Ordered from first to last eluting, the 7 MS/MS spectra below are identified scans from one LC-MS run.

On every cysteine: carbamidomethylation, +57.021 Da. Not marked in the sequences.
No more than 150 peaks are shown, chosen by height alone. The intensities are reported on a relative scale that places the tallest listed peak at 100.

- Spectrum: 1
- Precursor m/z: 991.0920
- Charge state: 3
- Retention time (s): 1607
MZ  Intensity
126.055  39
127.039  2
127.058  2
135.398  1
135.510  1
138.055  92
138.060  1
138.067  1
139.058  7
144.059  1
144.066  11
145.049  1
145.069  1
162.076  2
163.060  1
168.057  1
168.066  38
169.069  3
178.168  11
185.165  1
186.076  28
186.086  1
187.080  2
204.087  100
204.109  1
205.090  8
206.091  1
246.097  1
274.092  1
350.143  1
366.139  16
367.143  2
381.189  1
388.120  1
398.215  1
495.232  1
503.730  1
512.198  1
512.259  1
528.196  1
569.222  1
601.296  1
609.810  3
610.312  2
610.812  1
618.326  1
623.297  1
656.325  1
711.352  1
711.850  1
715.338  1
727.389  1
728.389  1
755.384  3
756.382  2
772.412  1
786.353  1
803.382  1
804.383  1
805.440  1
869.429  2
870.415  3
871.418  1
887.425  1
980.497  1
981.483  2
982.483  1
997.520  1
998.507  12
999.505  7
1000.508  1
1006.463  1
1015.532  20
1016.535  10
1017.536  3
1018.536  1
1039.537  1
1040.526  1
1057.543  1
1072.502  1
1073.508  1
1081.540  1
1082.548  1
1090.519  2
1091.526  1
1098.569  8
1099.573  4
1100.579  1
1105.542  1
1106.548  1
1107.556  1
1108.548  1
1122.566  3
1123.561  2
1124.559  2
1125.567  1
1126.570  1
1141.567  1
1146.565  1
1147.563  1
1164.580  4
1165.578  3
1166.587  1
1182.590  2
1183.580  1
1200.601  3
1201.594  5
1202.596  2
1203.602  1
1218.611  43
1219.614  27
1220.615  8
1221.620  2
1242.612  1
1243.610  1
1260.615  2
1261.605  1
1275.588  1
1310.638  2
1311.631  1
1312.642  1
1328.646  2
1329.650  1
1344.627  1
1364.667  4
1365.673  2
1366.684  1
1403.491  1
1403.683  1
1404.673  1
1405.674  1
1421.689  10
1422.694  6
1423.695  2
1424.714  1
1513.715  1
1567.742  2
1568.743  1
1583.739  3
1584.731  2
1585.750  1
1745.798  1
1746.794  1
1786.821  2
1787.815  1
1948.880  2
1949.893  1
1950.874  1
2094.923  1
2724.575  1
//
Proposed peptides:
1. VIYQNHNK plus an N-glycan near 1956 Da; its composition is open	strong, 90%
Measured neutral mass: 2970.254 Da
Peak labels: 803.382 = y6, 755.384 = b6, 869.429 = b7 +N, 381.189 = y3-NH3, 786.353 = y6-NH3, 601.296 = b5-NH3, 727.389 = a6, 138.055 = oxonium HexNAc fragment, 144.066 = oxonium HexNAc fragment, 168.066 = oxonium HexNAc-2H2O, 186.076 = oxonium HexNAc-H2O, 204.087 = oxonium HexNAc, 366.139 = oxonium HexHexNAc, 609.810 = Y1(2+), 711.352 = Y2(2+), 1015.532 = Y0, 1218.611 = Y1, 1364.667 = Y1+Fuc, 1421.689 = Y2, 1567.742 = Y2+Fuc, 1583.739 = Y3, 1745.798 = Y4, 139.058 = oxonium HexNAc fragment+i, 145.069 = oxonium HexNAc fragment+i, 169.069 = oxonium HexNAc-2H2O+i, 187.080 = oxonium HexNAc-H2O+i, 205.090 = oxonium HexNAc+i, 206.091 = oxonium HexNAc+2i, 367.143 = oxonium HexHexNAc+i, 610.312 = Y1(2+)+i, 610.812 = Y1(2+)+2i, 711.850 = Y2(2+)+i, 728.389 = a6+i, 756.382 = b6+i, 804.383 = y6+i, 1016.535 = Y0+i, 1017.536 = Y0+2i, 1018.536 = Y0+3i, 1219.614 = Y1+i, 1220.615 = Y1+2i, 1221.620 = Y1+3i, 1365.673 = Y1+Fuc+i, 1366.684 = Y1+Fuc+2i, 1422.694 = Y2+i, 1423.695 = Y2+2i, 1568.743 = Y2+Fuc+i, 1584.731 = Y3+i, 1746.794 = Y4+i

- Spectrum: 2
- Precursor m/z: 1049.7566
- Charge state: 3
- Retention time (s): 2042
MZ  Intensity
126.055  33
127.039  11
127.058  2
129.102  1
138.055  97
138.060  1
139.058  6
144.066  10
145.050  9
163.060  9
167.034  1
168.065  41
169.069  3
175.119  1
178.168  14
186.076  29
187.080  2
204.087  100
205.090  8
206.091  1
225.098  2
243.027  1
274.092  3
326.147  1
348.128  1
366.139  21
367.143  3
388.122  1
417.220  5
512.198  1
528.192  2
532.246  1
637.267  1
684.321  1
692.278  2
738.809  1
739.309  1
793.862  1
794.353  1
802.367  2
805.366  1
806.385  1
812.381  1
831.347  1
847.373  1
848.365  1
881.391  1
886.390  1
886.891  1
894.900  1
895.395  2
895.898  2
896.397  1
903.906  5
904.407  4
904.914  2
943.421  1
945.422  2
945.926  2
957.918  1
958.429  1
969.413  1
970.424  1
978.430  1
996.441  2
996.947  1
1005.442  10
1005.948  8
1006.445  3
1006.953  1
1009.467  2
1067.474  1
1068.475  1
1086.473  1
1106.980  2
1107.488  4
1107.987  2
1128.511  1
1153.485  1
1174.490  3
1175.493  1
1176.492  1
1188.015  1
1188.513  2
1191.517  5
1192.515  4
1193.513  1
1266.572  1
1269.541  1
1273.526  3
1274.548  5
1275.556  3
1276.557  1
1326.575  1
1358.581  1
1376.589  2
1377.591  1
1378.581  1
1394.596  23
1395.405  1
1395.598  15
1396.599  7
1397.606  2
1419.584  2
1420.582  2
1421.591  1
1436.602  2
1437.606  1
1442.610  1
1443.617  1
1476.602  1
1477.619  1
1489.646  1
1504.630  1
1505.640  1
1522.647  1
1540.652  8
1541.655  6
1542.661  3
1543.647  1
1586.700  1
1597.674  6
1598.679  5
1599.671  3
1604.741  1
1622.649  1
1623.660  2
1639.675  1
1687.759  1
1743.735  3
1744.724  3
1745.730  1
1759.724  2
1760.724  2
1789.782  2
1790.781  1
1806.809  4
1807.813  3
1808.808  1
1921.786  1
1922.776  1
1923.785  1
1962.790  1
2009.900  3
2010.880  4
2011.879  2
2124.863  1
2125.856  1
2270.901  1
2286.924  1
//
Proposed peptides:
1. GGNGTICDNQR carrying about 1956 Da of N-glycan of unsettled composition	strong, 90%
Measured neutral mass: 3146.248 Da
Peak labels: 175.119 = y1 +R, 417.220 = y3 +NQ, 692.278 = y5 +CD, 805.366 = y6 +I, 945.422 = y8-H2O, 138.055 = oxonium HexNAc fragment, 144.066 = oxonium HexNAc fragment, 168.065 = oxonium HexNAc-2H2O, 186.076 = oxonium HexNAc-H2O, 204.087 = oxonium HexNAc, 366.139 = oxonium HexHexNAc, 512.198 = oxonium HexHexNAcFuc, 528.192 = oxonium Hex2HexNAc, 1191.517 = Y0, 1394.596 = Y1, 1540.652 = Y1+Fuc, 1597.674 = Y2, 1743.735 = Y2+Fuc, 1759.724 = Y3, 139.058 = oxonium HexNAc fragment+i, 169.069 = oxonium HexNAc-2H2O+i, 187.080 = oxonium HexNAc-H2O+i, 205.090 = oxonium HexNAc+i, 206.091 = oxonium HexNAc+2i, 367.143 = oxonium HexHexNAc+i, 1192.515 = Y0+i, 1193.513 = Y0+2i, 1395.598 = Y1+i, 1396.599 = Y1+2i, 1397.606 = Y1+3i, 1541.655 = Y1+Fuc+i, 1542.661 = Y1+Fuc+2i, 1598.679 = Y2+i, 1599.671 = Y2+2i, 1744.724 = Y2+Fuc+i, 1745.730 = Y2+Fuc+2i, 1760.724 = Y3+i

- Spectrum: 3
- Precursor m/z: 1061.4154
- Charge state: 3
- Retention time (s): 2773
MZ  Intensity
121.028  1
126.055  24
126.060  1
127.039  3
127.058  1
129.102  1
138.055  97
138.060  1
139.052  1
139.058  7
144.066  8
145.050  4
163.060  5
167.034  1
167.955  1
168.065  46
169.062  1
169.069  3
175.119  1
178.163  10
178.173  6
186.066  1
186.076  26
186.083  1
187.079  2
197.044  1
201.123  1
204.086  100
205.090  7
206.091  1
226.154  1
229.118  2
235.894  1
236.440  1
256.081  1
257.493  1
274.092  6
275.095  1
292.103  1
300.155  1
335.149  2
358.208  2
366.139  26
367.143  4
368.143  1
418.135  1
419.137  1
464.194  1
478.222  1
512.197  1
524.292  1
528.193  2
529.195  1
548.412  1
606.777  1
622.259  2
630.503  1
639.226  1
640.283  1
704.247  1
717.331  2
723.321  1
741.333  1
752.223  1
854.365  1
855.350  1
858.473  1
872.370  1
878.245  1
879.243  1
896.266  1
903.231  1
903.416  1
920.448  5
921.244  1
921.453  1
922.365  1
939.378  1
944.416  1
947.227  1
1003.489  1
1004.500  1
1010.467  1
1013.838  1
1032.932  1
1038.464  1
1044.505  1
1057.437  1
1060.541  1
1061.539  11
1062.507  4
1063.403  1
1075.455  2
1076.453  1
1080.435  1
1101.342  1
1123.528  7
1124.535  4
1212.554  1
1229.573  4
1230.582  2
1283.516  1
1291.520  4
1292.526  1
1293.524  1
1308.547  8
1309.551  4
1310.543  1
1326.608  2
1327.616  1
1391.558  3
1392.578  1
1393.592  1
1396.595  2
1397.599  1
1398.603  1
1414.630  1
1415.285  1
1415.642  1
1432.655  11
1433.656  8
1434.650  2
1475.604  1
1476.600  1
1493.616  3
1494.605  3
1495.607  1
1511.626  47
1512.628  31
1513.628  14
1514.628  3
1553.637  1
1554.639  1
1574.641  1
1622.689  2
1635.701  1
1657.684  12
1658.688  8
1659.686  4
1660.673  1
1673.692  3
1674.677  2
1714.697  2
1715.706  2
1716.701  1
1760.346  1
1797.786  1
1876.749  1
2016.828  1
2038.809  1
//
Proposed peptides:
1. DLASGENGTECR plus an N-glycan near 1874 Da; its composition is open	strong, 90%
Measured neutral mass: 3181.224 Da
Peak labels: 175.119 = y1 +R, 335.149 = y2 +C, 622.259 = y5 +GTE, 922.365 = y8 +GEN, 229.118 = b2 +DL, 201.123 = a2, 138.055 = oxonium HexNAc fragment, 144.066 = oxonium HexNAc fragment, 168.065 = oxonium HexNAc-2H2O, 186.076 = oxonium HexNAc-H2O, 204.086 = oxonium HexNAc, 366.139 = oxonium HexHexNAc, 512.197 = oxonium HexHexNAcFuc, 528.193 = oxonium Hex2HexNAc, 1308.547 = Y0, 1511.626 = Y1, 1657.684 = Y1+Fuc, 1714.697 = Y2, 139.058 = oxonium HexNAc fragment+i, 169.069 = oxonium HexNAc-2H2O+i, 187.079 = oxonium HexNAc-H2O+i, 205.090 = oxonium HexNAc+i, 206.091 = oxonium HexNAc+2i, 367.143 = oxonium HexHexNAc+i, 368.143 = oxonium HexHexNAc+2i, 529.195 = oxonium Hex2HexNAc+i, 1309.551 = Y0+i, 1310.543 = Y0+2i, 1512.628 = Y1+i, 1513.628 = Y1+2i, 1514.628 = Y1+3i, 1658.688 = Y1+Fuc+i, 1659.686 = Y1+Fuc+2i, 1715.706 = Y2+i, 1716.701 = Y2+2i

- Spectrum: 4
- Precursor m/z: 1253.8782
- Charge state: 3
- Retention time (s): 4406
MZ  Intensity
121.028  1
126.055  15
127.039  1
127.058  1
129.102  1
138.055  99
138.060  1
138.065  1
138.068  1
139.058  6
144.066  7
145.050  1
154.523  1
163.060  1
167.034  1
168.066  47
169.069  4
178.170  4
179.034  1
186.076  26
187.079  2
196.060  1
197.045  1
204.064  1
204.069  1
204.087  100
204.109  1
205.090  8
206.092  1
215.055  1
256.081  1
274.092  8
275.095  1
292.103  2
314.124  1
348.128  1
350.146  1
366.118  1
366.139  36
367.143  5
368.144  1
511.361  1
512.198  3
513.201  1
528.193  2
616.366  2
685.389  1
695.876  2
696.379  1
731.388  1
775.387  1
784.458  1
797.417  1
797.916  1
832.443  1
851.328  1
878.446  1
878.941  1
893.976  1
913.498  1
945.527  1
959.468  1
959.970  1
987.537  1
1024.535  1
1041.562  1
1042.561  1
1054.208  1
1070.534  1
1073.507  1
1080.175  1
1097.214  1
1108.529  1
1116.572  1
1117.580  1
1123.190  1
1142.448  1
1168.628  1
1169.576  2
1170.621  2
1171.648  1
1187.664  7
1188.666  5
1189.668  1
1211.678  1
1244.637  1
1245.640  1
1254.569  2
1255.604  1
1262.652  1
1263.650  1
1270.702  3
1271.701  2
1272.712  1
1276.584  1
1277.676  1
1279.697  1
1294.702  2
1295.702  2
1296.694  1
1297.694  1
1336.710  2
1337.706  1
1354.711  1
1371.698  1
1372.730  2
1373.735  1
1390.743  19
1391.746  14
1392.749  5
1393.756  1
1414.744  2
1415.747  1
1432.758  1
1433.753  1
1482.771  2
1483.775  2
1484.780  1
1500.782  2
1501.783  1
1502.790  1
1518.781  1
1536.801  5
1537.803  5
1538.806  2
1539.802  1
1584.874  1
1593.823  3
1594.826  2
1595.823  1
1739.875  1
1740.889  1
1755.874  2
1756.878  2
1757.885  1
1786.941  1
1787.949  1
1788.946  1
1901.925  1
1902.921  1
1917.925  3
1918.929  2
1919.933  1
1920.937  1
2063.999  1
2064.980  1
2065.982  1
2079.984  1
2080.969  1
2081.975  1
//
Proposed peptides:
1. KNITDLVEGAK with an N-glycan of about 2571 Da, composition not settled, taking the precursor as the M+1 isotope peak	strong, 90%
Measured neutral mass: 3758.613 Da
Peak labels: 616.366 = y6, 731.388 = y7 +D, 129.102 = y1-H2O, 138.055 = oxonium HexNAc fragment, 144.066 = oxonium HexNAc fragment, 168.066 = oxonium HexNAc-2H2O, 186.076 = oxonium HexNAc-H2O, 204.087 = oxonium HexNAc, 274.092 = oxonium NeuAc-H2O, 292.103 = oxonium NeuAc, 366.139 = oxonium HexHexNAc, 512.198 = oxonium HexHexNAcFuc, 528.193 = oxonium Hex2HexNAc, 695.876 = Y1(2+), 797.417 = Y2(2+), 1187.664 = Y0, 1390.743 = Y1, 1536.801 = Y1+Fuc, 1593.823 = Y2, 1755.874 = Y3, 1917.925 = Y4, 2079.984 = Y5, 169.069 = oxonium HexNAc-2H2O+i, 187.079 = oxonium HexNAc-H2O+i, 205.090 = oxonium HexNAc+i, 206.092 = oxonium HexNAc+2i, 275.095 = oxonium NeuAc-H2O+i, 367.143 = oxonium HexHexNAc+i, 368.144 = oxonium HexHexNAc+2i, 513.201 = oxonium HexHexNAcFuc+i, 696.379 = Y1(2+)+i, 797.916 = Y2(2+)+i, 1188.666 = Y0+i, 1189.668 = Y0+2i, 1391.746 = Y1+i, 1392.749 = Y1+2i, 1393.756 = Y1+3i, 1537.803 = Y1+Fuc+i, 1538.806 = Y1+Fuc+2i, 1539.802 = Y1+Fuc+3i, 1594.826 = Y2+i, 1595.823 = Y2+2i, 1756.878 = Y3+i, 1757.885 = Y3+2i, 1918.929 = Y4+i, 1919.933 = Y4+2i, 1920.937 = Y4+3i

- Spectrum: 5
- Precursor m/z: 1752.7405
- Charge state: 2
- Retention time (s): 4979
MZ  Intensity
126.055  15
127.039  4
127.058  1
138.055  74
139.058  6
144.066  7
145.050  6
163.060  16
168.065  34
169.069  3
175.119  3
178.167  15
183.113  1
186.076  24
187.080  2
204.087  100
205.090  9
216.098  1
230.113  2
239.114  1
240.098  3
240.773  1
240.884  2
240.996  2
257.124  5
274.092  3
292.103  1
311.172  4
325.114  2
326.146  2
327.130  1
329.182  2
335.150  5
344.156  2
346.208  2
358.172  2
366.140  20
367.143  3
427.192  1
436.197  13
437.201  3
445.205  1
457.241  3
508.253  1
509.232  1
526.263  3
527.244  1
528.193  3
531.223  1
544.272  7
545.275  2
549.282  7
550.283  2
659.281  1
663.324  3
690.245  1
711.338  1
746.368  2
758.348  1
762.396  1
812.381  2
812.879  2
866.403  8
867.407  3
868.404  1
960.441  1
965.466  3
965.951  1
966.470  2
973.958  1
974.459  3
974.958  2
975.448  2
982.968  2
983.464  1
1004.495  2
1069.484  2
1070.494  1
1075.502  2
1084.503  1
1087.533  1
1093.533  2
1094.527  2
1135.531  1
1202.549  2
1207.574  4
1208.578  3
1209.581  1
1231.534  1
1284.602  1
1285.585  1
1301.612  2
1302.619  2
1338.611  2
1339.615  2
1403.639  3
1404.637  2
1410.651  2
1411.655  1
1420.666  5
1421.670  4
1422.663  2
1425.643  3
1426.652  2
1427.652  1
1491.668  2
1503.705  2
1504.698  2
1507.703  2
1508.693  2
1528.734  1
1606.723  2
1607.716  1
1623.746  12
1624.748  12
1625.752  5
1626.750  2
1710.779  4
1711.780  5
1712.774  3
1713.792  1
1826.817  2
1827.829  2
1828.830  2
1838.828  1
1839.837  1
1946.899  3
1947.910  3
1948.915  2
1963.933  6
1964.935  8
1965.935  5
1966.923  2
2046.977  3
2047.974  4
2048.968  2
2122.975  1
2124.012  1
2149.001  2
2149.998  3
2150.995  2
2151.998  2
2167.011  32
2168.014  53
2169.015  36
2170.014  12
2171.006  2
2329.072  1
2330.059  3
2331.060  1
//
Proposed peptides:
1. VTQQSPTSMNQVNLTCR carrying about 1541 Da of N-glycan of unsettled composition	strong, 90%
Measured neutral mass: 3503.466 Da
Peak labels: 175.119 = y1 +R, 335.150 = y2 +C, 436.197 = y3 +T, 549.282 = y4 +L, 663.324 = y5 +N, 762.396 = y6 +V, 1004.495 = y8 +NQ, 1135.531 = y9 +M, 1420.666 = y12 +PTS, 1507.703 = y13 +S, 329.182 = b3 +VTQ, 457.241 = b4 +Q, 544.272 = b5 +S, 960.441 = b9, 1202.549 = b11 +NQ, 1301.612 = b12 +V, 1528.734 = b14 +NL, 1403.639 = y12-NH3, 183.113 = b2-H2O, 311.172 = b3-H2O, 526.263 = b5-H2O, 527.244 = b5-NH3, 812.381 = b8-NH3, 138.055 = oxonium HexNAc fragment, 144.066 = oxonium HexNAc fragment, 168.065 = oxonium HexNAc-2H2O, 186.076 = oxonium HexNAc-H2O, 204.087 = oxonium HexNAc, 366.140 = oxonium HexHexNAc, 528.193 = oxonium Hex2HexNAc, 1963.933 = Y0, 2167.011 = Y1, 216.098 = internal-QS, 230.113 = internal-TQ, 257.124 = internal-QQ, 326.146 = internal-QQS-H2O, 344.156 = internal-QQS, 358.172 = internal-TQQ, 445.205 = internal-TQQS, 531.223 = internal-PTSMN, 659.281 = internal-PTSMNQ, 139.058 = oxonium HexNAc fragment+i, 169.069 = oxonium HexNAc-2H2O+i, 187.080 = oxonium HexNAc-H2O+i, 205.090 = oxonium HexNAc+i, 367.143 = oxonium HexHexNAc+i, 437.201 = y3+i, 545.275 = b5+i, 550.283 = y4+i, 1302.619 = b12+i, 1404.637 = y12-NH3+i, 1421.670 = y12+i, 1422.663 = y12+2i, 1964.935 = Y0+i, 1965.935 = Y0+2i, 1966.923 = Y0+3i, 2168.014 = Y1+i, 2169.015 = Y1+2i, 2170.014 = Y1+3i

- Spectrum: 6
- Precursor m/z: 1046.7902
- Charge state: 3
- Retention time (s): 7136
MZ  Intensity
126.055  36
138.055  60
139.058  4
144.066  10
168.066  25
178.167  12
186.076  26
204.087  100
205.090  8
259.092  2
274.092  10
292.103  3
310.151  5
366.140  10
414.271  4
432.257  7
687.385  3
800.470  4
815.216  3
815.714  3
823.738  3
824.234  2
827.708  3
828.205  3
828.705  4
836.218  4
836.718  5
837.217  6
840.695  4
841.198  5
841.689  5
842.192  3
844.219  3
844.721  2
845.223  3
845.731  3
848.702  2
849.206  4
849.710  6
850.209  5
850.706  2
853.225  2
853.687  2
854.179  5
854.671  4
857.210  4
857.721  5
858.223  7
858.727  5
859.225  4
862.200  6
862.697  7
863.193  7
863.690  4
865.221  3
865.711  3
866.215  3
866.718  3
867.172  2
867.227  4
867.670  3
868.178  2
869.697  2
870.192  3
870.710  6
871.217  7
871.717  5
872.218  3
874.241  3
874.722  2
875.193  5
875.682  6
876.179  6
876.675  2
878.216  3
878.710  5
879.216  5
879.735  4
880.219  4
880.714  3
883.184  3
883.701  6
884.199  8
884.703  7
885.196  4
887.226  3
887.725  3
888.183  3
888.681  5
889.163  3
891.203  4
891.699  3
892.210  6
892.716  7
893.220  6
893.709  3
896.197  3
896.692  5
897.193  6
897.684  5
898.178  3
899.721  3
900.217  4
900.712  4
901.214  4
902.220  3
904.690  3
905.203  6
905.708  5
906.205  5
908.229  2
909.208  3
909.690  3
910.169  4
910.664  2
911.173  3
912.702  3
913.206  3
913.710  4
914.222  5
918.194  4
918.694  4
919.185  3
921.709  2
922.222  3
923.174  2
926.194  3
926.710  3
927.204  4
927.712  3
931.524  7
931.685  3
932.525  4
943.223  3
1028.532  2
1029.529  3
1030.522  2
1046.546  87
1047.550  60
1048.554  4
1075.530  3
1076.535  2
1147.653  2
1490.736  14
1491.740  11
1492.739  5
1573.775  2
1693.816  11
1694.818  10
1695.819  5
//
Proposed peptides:
1. NSTLCDLCIGPLK, glycosylated (about 1648 Da of glycan, composition uncertain)	strong, 90%
Measured neutral mass: 3137.349 Da
Peak labels: 414.271 = y4, 687.385 = y6 +CI, 800.470 = y7 +L, 1075.530 = y9 +CD, 138.055 = oxonium HexNAc fragment, 144.066 = oxonium HexNAc fragment, 168.066 = oxonium HexNAc-2H2O, 186.076 = oxonium HexNAc-H2O, 204.087 = oxonium HexNAc, 366.140 = oxonium HexHexNAc, 1490.736 = Y0, 1693.816 = Y1, 139.058 = oxonium HexNAc fragment+i, 205.090 = oxonium HexNAc+i, 1076.535 = y9+i, 1491.740 = Y0+i, 1492.739 = Y0+2i, 1694.818 = Y1+i, 1695.819 = Y1+2i

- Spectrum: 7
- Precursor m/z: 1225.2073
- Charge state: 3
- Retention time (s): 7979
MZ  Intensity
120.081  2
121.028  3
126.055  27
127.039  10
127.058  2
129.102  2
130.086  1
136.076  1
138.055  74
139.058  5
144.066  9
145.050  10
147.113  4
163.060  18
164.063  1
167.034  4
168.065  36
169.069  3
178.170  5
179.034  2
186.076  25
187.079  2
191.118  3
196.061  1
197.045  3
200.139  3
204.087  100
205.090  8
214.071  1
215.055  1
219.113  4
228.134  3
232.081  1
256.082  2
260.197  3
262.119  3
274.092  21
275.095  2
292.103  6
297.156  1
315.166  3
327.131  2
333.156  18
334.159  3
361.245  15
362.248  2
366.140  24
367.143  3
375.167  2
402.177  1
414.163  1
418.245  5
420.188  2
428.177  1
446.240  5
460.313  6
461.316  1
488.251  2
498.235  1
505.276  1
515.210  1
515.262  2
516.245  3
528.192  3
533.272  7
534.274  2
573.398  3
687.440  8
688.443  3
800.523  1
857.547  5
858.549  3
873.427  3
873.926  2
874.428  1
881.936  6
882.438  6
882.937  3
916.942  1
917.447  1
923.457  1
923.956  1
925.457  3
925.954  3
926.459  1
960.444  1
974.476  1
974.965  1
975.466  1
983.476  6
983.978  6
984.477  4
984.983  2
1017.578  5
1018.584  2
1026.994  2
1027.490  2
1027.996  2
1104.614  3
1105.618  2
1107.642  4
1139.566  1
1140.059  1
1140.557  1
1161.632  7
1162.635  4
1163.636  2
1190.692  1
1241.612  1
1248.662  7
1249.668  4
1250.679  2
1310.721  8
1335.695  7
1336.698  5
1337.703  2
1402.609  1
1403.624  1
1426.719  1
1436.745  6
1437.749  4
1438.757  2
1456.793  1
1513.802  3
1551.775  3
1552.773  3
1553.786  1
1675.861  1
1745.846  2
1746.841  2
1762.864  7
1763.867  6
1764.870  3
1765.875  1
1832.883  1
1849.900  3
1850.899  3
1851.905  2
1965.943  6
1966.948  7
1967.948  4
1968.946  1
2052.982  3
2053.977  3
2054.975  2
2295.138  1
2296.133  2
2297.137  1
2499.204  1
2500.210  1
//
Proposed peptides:
1. AFNISPNDTSSGSCGINLVTLK with an N-glycan of about 1378 Da, composition not settled	strong, 90%
Measured neutral mass: 3672.600 Da
Peak labels: 147.113 = y1 +K, 260.197 = y2 +L, 361.245 = y3 +T, 460.313 = y4 +V, 573.398 = y5 +L, 687.440 = y6 +N, 800.523 = y7 +I, 857.547 = y8 +G, 1017.578 = y9 +C, 1104.614 = y10 +S, 1161.632 = y11 +G, 1248.662 = y12 +S, 1335.695 = y13 +S, 1436.745 = y14 +T, 1551.775 = y15 +D, 1762.864 = y17 +PN, 881.936 = y17(2+), 1849.900 = y18 +S, 925.457 = y18(2+), 219.113 = b2 +AF, 333.156 = b3 +N, 446.240 = b4 +I, 533.272 = b5 +S, 960.444 = b9, 129.102 = y1-H2O, 130.086 = y1-NH3, 1745.846 = y17-NH3, 873.427 = y17-NH3(2+), 1832.883 = y18-NH3, 916.942 = y18-NH3(2+), 515.262 = b5-H2O, 516.245 = b5-NH3, 191.118 = a2, 418.245 = a4, 505.276 = a5, 138.055 = oxonium HexNAc fragment, 144.066 = oxonium HexNAc fragment, 168.065 = oxonium HexNAc-2H2O, 186.076 = oxonium HexNAc-H2O, 204.087 = oxonium HexNAc, 366.140 = oxonium HexHexNAc, 528.192 = oxonium Hex2HexNAc, 2295.138 = Y0, 200.139 = internal-NI-CO, 228.134 = internal-NI, 262.119 = internal-FN, 297.156 = internal-NIS-H2O, 315.166 = internal-NIS, 327.131 = internal-PND, 414.163 = internal-SPND, 428.177 = internal-PNDT, 515.210 = internal-PNDTS, 120.081 = imm(F), 139.058 = oxonium HexNAc fragment+i, 169.069 = oxonium HexNAc-2H2O+i, 187.079 = oxonium HexNAc-H2O+i, 205.090 = oxonium HexNAc+i, 334.159 = b3+i, 362.248 = y3+i, 367.143 = oxonium HexHexNAc+i, 461.316 = y4+i, 534.274 = b5+i, 688.443 = y6+i, 858.549 = y8+i, 873.926 = y17-NH3(2+)+i, 874.428 = y17-NH3(2+)+2i, 882.438 = y17(2+)+i, 882.937 = y17(2+)+2i, 917.447 = y18-NH3(2+)+i, 925.954 = y18(2+)+i, 926.459 = y18(2+)+2i, 1018.584 = y9+i, 1105.618 = y10+i, 1162.635 = y11+i, 1163.636 = y11+2i, 1249.668 = y12+i, 1250.679 = y12+2i, 1336.698 = y13+i, 1337.703 = y13+2i, 1437.749 = y14+i, 1438.757 = y14+2i, 1552.773 = y15+i, 1553.786 = y15+2i, 1746.841 = y17-NH3+i, 1763.867 = y17+i, 1764.870 = y17+2i, 1765.875 = y17+3i, 1850.899 = y18+i, 1851.905 = y18+2i, 2296.133 = Y0+i, 2297.137 = Y0+2i

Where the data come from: Sample details: organism: Mus musculus; material: brain; treatment: untreated; extract: C18 desalting, MAX then HILIC glycopeptide enrichment. Proteolysis was carried out with trypsin. The spectra come from Orbitrap Fusion Lumos, and fragmentation was by HCD.